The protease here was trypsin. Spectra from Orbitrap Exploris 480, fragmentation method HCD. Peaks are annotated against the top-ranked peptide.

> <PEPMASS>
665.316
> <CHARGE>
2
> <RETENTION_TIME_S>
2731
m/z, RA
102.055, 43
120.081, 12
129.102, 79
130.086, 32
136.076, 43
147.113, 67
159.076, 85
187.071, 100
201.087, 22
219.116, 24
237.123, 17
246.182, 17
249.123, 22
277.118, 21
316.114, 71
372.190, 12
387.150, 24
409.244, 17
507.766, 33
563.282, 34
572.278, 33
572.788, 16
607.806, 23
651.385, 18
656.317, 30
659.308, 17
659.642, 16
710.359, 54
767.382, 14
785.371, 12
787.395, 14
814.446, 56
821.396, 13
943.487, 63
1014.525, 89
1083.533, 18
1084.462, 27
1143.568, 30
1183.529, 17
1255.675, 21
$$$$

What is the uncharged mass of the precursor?
Result 1328.617 Da; calc: (m/z − 1.00728) × 2.

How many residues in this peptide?
Residue count: 11.

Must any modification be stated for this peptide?
No, nothing to report.

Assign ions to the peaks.
102.055 -> imm. E | 129.102 -> y_1-H2O | 130.086 -> y_1-NH3 | 136.076 -> imm. Y | 147.113 -> y_1 | 159.076 -> a_2 | 187.071 -> b_2 | 201.087 -> int AE | 246.182 -> y_2 | 316.114 -> b_3 | 387.150 -> b_4 | 409.244 -> y_3 | 507.766 -> y_8++ | 563.282 -> y_9-H2O++ | 607.806 -> y_10++ | 651.385 -> y_5 | 656.317 -> parent-H2O++ | 814.446 -> y_6 | 943.487 -> y_7 | 1014.525 -> y_8 | 1084.462 -> b_9 | 1143.568 -> y_9 | 1183.529 -> b_10

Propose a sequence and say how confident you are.
DAEAEYNKYVK - 90%

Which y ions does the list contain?
y1, y2, y3, y5, y6, y7, y8, y9 and y10.

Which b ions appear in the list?
b2, b3, b4, b9 and b10.